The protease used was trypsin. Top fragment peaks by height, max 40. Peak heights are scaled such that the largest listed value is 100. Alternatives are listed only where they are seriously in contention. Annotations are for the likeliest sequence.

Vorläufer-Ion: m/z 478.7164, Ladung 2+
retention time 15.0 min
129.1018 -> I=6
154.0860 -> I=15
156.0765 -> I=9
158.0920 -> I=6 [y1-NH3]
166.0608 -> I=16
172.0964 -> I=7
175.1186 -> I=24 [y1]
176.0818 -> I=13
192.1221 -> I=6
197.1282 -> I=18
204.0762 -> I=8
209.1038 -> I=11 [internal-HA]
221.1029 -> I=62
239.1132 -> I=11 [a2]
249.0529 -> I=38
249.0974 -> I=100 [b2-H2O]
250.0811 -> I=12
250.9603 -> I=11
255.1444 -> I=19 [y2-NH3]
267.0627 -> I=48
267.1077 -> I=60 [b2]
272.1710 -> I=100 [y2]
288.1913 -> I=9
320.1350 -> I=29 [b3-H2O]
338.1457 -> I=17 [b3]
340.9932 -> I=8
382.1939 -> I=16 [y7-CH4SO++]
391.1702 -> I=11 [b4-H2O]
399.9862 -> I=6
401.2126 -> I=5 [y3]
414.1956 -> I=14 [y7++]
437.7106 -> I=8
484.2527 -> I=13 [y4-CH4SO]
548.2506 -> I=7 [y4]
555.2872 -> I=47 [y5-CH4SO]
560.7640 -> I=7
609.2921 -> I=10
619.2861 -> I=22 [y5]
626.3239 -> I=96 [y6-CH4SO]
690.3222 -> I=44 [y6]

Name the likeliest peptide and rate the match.
EHAAM(+15.99)EPR
ID confidence: 0.99

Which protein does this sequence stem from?
Aconitate hydratase A (ALPR1_15179, A3I0I7, Algoriphagus machipongonensis), residues 646 to 653 (shared; other genes: 1).

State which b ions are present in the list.
b2 and b3.

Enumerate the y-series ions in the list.
y1, y2, y3, y4, y5, y6 and y7.